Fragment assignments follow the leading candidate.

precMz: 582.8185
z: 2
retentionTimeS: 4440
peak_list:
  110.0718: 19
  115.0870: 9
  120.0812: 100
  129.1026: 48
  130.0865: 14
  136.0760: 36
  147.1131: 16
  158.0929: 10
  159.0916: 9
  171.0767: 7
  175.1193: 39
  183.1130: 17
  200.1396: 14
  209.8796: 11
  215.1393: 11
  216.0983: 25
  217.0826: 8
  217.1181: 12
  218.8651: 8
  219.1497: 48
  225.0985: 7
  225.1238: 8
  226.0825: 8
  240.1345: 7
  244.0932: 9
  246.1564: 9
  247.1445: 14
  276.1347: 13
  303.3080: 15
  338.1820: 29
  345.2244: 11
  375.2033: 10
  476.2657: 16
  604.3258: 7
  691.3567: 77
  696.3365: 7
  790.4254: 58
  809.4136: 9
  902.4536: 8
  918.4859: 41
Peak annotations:
y1 +R 175.12
y2 +A 246.16
y3 +V 345.22
y4 +M 476.27
y5 +Q 604.33
y6 +S 691.36
y7 +V 790.43
y8 +Q 918.49
b2 +VF 247.14
b3 +Q 375.20
y1-NH3 158.09
b8-NH3 902.45
a2 219.15
internal SQ 216.10
internal FQ 276.13
F immonium 120.08
Possible sequences: {"VFQVSQMVAR": 0.99}
Modified residues: none | Molecular formula: C51H85N15O14S | Mass error: +8.9 ppm | Cleavages seen: 8 of 9 | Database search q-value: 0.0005 | Observed mass: 1163.622 Da | Stretches of unproven order: V1-F2

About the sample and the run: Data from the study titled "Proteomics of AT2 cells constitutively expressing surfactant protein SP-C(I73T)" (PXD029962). Sample organism: Mus musculus. Sample details: strain: C57BL/6J; material: isolated lung alveolar type 2 cells; genotype: wild type (WT/CreERT). The peptides result from digestion with trypsin. Data were collected with HCD fragmentation on Q Exactive HF.